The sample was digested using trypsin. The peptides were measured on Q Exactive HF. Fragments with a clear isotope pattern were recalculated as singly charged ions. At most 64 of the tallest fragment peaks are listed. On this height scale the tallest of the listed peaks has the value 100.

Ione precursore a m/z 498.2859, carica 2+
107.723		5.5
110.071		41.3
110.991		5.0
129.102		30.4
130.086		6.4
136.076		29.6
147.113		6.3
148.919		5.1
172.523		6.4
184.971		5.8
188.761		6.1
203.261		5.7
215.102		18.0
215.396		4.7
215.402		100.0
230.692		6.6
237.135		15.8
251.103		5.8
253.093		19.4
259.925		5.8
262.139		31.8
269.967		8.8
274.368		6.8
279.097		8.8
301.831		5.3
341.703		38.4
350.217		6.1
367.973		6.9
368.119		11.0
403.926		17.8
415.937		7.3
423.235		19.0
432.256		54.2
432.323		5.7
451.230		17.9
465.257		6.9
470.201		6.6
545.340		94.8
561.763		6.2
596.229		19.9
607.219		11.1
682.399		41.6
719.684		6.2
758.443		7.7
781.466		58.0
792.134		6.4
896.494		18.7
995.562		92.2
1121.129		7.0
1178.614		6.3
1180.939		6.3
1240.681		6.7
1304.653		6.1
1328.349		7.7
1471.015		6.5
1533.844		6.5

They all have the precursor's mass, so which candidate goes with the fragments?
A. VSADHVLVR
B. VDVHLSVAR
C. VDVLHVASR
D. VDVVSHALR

VDVHLSVAR, labeled B.

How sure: 0.99
Annotation: 110.07 imm(H); 215.10 b2; 341.70 y6^2; 350.22 internal VHL; 423.24 a4; 432.26 y4; 451.23 b4; 545.34 y5; 682.40 y6; 781.47 y7; 896.49 y8; 995.56 prec